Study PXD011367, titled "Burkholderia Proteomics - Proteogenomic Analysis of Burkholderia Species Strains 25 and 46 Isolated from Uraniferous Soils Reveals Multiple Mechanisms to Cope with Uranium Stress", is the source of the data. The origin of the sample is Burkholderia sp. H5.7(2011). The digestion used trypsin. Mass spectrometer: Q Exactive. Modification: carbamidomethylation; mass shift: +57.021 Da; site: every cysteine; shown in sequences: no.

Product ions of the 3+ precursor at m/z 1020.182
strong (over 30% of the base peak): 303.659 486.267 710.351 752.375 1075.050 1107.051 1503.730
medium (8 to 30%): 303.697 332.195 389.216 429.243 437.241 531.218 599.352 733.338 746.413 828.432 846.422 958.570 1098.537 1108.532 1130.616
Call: GSADAFLALPPIECLPM(+15.99)EGDVLFLGPQGK
Confidence: 0.90
Other contenders: n/a
Mods: oxidation on M17
Elemental formula: C138H216N32O42S2
Calculated mass: 3057.5191 Da
Matched intensity: 84%
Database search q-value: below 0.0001
Ion assignments: 332.195 y3, 429.243 y4, 486.267 y5, 599.352 y6, 746.413 y7, 958.570 y9, 1130.616 y11, 1503.730 y14, 752.375 y14 2+, 1107.051 y20 2+, 733.338 b8, 846.422 b9, 1075.050 y20-CH4SO 2+, 1098.537 y20-NH3 2+, 531.218 b6-H2O, 828.432 b9-H2O, 437.241 PPIE internal, 710.351 PPIECL internal